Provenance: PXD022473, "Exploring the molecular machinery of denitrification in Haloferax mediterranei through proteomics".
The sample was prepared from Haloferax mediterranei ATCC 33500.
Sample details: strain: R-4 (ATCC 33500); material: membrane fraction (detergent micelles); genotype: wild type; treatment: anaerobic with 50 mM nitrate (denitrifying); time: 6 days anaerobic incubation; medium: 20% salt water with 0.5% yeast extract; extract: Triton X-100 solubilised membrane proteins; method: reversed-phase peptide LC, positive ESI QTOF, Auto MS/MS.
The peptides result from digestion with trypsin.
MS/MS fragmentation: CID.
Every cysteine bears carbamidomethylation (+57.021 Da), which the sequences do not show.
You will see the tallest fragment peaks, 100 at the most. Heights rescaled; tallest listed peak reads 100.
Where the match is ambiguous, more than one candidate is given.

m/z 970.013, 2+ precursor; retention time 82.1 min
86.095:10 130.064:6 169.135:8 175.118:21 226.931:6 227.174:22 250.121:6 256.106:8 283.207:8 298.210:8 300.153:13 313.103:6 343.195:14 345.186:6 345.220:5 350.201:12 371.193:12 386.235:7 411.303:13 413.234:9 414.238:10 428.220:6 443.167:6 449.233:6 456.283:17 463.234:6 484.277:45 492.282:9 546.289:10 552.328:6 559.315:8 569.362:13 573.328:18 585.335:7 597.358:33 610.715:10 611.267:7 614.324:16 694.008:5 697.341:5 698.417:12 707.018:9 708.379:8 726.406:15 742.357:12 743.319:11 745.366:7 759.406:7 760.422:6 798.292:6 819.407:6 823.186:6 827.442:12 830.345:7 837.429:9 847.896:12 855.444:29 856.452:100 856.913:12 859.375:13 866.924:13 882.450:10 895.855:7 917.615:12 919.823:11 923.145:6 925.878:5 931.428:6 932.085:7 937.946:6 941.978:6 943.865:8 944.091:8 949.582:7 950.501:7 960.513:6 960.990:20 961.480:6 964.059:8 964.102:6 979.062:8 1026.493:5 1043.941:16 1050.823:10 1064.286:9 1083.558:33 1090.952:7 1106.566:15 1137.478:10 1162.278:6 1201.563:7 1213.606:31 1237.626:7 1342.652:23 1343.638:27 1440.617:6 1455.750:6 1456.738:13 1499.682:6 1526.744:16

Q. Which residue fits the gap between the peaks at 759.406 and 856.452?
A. The gap amounts to 97.046; the matching residue is proline (P) at residue mass 97.053.

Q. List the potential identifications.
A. LLGEAIEEIDPGEVEAVR
Match confidence: 99%

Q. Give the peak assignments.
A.
86.095: imm L/I
175.118: y1
227.174: b2
300.153: internal-LGE
345.220: y3
371.193: internal-LGEA
413.234: b4
456.283: a5
484.277: b5
569.362: a6
573.328: y5
597.358: b6
708.379: b7-H2O
726.406: b7
759.406: y7
819.407: y15-H2O(2+)
837.429: b8-H2O
855.444: b8
856.452: y8
856.913: y16(2+)
950.501: b9-H2O
960.990: precursor-H2O(2+)
961.480: precursor-NH3(2+)
1083.558: b10
1213.606: y11
1237.626: b12
1342.652: y12
1455.750: y13
1526.744: y14

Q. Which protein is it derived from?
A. Phosphonate ABC transporter permease (phnD2, I3R6I4), residues 161 to 178.